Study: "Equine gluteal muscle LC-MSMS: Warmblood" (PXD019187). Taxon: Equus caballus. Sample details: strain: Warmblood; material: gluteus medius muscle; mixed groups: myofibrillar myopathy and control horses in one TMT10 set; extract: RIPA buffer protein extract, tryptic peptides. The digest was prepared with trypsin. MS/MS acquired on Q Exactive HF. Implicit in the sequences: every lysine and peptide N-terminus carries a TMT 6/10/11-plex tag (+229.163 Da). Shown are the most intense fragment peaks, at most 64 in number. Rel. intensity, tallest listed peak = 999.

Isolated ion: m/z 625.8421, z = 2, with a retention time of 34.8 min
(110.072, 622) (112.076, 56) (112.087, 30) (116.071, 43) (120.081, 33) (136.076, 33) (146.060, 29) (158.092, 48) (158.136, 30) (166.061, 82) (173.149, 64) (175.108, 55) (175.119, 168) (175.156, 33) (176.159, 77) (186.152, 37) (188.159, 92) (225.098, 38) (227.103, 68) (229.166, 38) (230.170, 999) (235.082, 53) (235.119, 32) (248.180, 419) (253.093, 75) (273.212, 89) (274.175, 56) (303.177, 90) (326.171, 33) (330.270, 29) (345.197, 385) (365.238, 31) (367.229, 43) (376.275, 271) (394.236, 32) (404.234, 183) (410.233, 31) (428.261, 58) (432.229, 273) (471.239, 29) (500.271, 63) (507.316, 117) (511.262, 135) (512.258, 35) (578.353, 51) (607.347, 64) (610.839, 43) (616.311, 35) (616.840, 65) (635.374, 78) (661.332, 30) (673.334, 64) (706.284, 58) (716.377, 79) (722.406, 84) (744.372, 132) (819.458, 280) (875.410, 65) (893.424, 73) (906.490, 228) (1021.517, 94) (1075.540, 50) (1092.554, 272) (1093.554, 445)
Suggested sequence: DSPSGAMK (near certain)
Formula: C47[13C]8H93N11[15N]2O17S
Calculated mass: 1249.6742 Da
Mass error: -3.7 ppm
Intensity explained: 45%
Bonds covered: 7 of 7
From protein: Acylamino-acid-releasing enzyme (APEH, A0A9L0T0T0)
Marked peaks: cleaved tag 230.170, b1 345.197, y1 376.275, a2 404.234, y6++ 410.233, b2 432.229, y2 507.316, y3 578.353, b4 616.311, p-H2O++ 616.840, y4 635.374, b5 673.334, a6 716.377, y5 722.406, b6 744.372, y6 819.458, b7 875.410, y7 906.490